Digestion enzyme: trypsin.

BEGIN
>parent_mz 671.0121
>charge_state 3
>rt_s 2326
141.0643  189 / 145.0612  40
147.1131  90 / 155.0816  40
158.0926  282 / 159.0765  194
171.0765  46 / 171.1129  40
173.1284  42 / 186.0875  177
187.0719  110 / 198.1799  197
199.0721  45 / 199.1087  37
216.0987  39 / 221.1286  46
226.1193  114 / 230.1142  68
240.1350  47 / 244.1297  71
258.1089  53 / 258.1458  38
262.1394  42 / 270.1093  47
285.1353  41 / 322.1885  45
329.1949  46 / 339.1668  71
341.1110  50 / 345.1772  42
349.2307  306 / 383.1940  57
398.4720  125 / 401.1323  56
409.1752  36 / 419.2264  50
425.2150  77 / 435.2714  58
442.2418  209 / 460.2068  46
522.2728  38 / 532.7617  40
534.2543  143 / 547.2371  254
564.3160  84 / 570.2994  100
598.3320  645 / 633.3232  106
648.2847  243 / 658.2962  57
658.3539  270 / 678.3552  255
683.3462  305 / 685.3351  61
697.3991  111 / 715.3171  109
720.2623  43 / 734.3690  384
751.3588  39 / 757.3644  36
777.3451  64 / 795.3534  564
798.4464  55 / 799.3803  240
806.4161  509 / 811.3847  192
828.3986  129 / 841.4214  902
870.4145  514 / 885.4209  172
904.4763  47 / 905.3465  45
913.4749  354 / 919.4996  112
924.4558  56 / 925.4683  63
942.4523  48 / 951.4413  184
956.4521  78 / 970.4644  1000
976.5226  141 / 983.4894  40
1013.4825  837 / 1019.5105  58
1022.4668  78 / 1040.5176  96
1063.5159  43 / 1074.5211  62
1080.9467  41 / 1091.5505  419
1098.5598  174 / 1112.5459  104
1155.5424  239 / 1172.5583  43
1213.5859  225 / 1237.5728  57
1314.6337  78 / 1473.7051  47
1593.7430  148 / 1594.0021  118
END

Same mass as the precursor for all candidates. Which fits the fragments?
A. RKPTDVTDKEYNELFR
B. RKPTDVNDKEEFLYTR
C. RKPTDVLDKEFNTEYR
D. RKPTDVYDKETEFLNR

(A)
Matched b and y fragment ions: 13 for A, 3 for B, 3 for C and 4 for D.

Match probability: 0.99
Fragment ions: y_1-NH3 = 158.09, y_2 = 322.19, internal-TDK = 345.18, y_3 = 435.27, y_4 = 564.32, b_5 = 598.33, y_5 = 678.36, b_6 = 697.40, b_7 = 798.45, y_6 = 841.42, b_8 = 913.47, y_7 = 970.46, y_8 = 1098.56, y_9 = 1213.59, y_10 = 1314.63